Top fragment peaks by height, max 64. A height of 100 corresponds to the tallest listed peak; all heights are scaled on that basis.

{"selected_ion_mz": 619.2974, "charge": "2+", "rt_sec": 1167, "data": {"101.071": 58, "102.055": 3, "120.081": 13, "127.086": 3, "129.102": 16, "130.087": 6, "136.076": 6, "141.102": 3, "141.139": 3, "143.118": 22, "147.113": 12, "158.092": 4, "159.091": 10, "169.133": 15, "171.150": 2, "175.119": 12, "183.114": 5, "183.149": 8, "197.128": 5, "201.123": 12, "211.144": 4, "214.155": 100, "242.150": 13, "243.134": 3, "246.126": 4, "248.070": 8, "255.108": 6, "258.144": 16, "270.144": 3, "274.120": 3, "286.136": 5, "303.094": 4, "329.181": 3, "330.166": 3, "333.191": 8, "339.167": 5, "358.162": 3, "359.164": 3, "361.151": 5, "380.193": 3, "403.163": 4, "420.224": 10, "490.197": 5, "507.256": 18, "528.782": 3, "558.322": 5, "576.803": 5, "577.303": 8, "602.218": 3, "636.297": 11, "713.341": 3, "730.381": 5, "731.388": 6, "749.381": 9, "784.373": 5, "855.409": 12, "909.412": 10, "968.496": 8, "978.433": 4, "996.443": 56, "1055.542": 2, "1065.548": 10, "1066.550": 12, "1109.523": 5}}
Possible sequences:
- [Carbamidomethyl]-ALSC[Carbamidomethyl]LESSWK [fair]
Observed mass: 1236.580 Da
Fragment assignments: a1 101.071; immonium E 102.055; y1-H2O 129.102; y1-NH3 130.087; y1 147.113; immonium W 159.091; int LS-H2O 183.114; int LS 201.123; a2 214.155; b2 242.150; int LE 243.134; int C[Carbamidomethyl]L-CO 246.126; int SC[Carbamidomethyl] 248.070; int C[Carbamidomethyl]L 274.120; b3 329.181; int LES 330.166; y2 333.191; int LSC[Carbamidomethyl] 361.151; int C[Carbamidomethyl]LE 403.163; y3 420.224; int SC[Carbamidomethyl]LE 490.197; y4 507.256; y5 636.297; y6 749.381; y7 909.412; y8-H2O 978.433; y8 996.443; y9 1109.523

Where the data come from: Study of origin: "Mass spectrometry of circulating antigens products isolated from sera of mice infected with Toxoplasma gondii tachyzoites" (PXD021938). The sample: organism: Mus musculus infected with Toxoplasma gondii; material: serum; treatment: infection with T. gondii RH tachyzoites; time: 60 h post-infection; extract: immunoprecipitation with anti-ESA mouse serum, SDS-PAGE. Cleavage enzyme: trypsin. The peptides were measured on Q Exactive HF.